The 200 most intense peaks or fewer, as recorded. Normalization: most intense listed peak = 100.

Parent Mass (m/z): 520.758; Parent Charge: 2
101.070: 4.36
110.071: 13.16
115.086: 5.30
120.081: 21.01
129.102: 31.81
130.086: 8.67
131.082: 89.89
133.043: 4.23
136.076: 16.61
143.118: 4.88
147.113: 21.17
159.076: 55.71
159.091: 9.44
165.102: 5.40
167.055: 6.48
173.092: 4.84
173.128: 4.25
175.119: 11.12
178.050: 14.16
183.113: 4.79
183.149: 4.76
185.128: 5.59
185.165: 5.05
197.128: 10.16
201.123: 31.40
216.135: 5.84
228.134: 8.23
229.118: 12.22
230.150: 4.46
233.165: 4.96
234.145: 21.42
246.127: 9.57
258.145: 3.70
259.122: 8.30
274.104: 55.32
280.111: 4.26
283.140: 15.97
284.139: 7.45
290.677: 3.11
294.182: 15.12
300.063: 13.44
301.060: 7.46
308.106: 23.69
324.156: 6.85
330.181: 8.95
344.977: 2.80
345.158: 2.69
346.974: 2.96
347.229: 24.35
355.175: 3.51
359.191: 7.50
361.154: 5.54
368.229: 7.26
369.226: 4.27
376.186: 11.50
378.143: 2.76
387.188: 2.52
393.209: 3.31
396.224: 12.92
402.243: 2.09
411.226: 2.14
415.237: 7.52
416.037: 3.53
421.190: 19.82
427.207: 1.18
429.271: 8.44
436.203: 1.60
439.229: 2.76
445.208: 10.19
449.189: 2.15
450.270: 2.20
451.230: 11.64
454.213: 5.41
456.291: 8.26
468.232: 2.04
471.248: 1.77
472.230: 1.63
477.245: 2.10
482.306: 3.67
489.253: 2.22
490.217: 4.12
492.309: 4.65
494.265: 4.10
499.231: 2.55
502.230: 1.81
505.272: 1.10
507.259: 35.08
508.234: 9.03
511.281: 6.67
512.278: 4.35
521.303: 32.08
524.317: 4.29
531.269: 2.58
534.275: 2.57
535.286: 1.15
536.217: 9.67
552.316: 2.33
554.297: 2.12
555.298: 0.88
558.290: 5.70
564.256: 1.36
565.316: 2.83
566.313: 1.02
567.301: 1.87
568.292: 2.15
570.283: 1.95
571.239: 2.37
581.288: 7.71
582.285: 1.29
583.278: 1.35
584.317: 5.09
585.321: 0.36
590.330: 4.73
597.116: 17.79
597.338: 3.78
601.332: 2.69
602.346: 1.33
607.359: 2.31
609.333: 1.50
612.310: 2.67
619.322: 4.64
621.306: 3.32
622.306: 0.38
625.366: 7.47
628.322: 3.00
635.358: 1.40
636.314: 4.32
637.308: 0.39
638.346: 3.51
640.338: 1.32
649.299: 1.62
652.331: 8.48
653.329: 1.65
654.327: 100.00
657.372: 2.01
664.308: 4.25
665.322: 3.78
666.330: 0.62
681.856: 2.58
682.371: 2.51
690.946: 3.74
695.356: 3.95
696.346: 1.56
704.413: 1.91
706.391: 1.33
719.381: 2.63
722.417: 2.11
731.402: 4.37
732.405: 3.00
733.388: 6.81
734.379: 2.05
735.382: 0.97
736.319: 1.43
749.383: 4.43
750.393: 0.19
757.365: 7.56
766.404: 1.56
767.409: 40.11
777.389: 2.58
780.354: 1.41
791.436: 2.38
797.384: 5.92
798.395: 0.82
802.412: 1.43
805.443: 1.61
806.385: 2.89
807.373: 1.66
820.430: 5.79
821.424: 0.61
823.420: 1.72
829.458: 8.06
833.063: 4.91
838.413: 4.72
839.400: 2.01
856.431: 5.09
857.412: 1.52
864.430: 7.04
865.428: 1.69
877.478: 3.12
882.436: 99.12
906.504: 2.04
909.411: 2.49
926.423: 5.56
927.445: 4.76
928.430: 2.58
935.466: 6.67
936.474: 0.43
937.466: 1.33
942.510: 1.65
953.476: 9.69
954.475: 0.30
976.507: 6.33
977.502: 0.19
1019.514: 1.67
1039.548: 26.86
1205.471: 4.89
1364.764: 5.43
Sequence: SADIFC(cam)LSK
Estimated confidence: 0.99
Other possibilities: none in contention
Matched intensity: 52% | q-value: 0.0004 | Precursor neutral mass: 1039.501 Da | Cleavage: one end was not made by the enzyme | Residues the ladder does not order: none
Peak identities:
654.327  y5
882.436  y7
131.082  a2
159.076  b2
274.104  b3
767.409  y6
507.259  y4
129.102  y1-H2O
201.123  int LS
347.229  y3
308.106  int FC(cam)
234.145  y2
147.113  y1
120.081  F immonium
421.190  int IFC(cam)
229.118  int DI
376.186  int DIF
953.476  y8
536.217  int DIFC(cam)
130.086  y1-NH3
359.191  a4
864.430  y7-H2O
935.466  y8-H2O
216.135  y2-H2O
361.154  int C(cam)LS
183.113  int LS-H2O
636.314  y5-H2O
280.111  int FC(cam)-CO
173.128  int LS-CO
133.043  C(cam) immonium
534.275  int IFC(cam)L
387.188  b4
489.253  y4-H2O
477.245  y8²⁺
468.232  y8-H2O²⁺
865.428  y7-H2O iso1
807.373  b7
936.474  y8-H2O iso1
954.475  y8 iso1

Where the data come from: Proteins were subjected to digestion with trypsin. The measurements were made on Orbitrap Fusion Lumos.